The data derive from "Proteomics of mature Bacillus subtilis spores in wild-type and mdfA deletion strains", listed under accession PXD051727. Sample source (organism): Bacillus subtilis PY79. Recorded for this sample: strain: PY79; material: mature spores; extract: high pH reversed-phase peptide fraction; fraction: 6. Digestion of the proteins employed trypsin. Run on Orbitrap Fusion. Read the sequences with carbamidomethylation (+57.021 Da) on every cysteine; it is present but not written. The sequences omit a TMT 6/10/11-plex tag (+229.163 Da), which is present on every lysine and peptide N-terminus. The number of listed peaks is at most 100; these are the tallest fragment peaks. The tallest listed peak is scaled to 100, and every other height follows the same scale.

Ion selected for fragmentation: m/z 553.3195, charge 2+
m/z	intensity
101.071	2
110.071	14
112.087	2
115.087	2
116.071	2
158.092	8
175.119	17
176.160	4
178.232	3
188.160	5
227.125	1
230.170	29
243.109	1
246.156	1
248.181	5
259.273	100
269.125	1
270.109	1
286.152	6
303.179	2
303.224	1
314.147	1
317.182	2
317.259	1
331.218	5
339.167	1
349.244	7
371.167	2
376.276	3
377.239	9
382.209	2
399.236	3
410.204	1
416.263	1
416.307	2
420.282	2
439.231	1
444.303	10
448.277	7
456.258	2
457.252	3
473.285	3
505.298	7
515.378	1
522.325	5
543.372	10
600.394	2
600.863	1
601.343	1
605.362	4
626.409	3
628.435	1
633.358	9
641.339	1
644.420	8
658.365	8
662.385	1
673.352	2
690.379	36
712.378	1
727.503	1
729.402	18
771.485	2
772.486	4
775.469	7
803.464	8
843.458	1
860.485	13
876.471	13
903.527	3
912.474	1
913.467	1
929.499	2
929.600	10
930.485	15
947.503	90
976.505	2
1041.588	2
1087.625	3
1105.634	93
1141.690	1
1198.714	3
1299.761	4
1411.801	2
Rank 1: FAGQGLGAR
How sure: 99%
Elemental formula: C46[13C]4H81N14[15N]O13; Matched intensity: 46%; Protein: Uncharacterized N-acetyltransferase YesJ (yesJ, O31513); Stretches of unproven order: none
Annotation: 101.071 -> immonium Q; 112.087 -> immonium R-NH3; 158.092 -> y1-NH3+; 175.119 -> y1+; 230.170 -> tag ion; 243.109 -> internal-GQG; 246.156 -> y2+; 286.152 -> y3-NH3+; 303.179 -> y3+; 314.147 -> internal-AGQG; 349.244 -> a1+; 377.239 -> b1+; 399.236 -> y4-NH3+; 416.263 -> y4+; 420.282 -> a2+; 448.277 -> b2+; 456.258 -> y5-NH3+; 473.285 -> y5+; 505.298 -> b3+; 601.343 -> y6+; 605.362 -> a4+; 633.358 -> b4+; 641.339 -> y7-NH3+; 658.365 -> y7+; 662.385 -> a5+; 673.352 -> b5-NH3+; 690.379 -> b5+; 712.378 -> y8-NH3+; 729.402 -> y8+; 775.469 -> a6+; 803.464 -> b6+; 843.458 -> b7-NH3+; 860.485 -> b7+; 1105.634 -> parent+
Probably mixed in: TLVTHQTGPDGQVIKR [z=4] - 444.303 -> b2+; 543.372 -> b3+; 644.420 -> b4+; 1141.690 -> y8+; 1198.714 -> y9+; 1299.761 -> y10+